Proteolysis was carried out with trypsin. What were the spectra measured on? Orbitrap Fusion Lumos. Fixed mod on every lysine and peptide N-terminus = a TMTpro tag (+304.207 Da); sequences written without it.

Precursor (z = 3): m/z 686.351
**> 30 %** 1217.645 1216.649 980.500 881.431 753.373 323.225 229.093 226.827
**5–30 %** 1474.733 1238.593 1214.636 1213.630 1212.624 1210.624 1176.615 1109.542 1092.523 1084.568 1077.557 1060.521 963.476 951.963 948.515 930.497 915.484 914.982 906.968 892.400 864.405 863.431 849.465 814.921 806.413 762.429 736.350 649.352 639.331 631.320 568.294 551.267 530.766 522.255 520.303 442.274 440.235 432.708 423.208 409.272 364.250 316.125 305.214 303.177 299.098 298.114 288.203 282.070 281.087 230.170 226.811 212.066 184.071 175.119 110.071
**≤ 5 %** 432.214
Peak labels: 110.071 [imm(H)], 175.119 [y_1], 303.177 [y_2], 305.214 [whole tag], 423.208 [y_3-NH3], 432.708 [y_7-NH3++], 440.235 [y_3], 551.267 [y_4-NH3], 568.294 [y_4], 639.331 [y_5], 736.350 [y_6-NH3], 753.373 [y_6], 864.405 [y_7-NH3], 881.431 [y_7], 930.497 [b_6-H2O], 963.476 [y_8-NH3], 980.500 [y_8], 1060.521 [b_7-NH3], 1077.557 [b_7], 1092.523 [y_9-NH3], 1109.542 [y_9], 1176.615 [b_8]
Proposed peptide: NNSLSQEVQNAQHQR [secure]
PTMs: only the fixed ones; Chemical formula: C77[13C]7H138N28[15N]2O30; Precursor neutral mass: 2056.031 Da; Stretches of unproven order: N1-Q6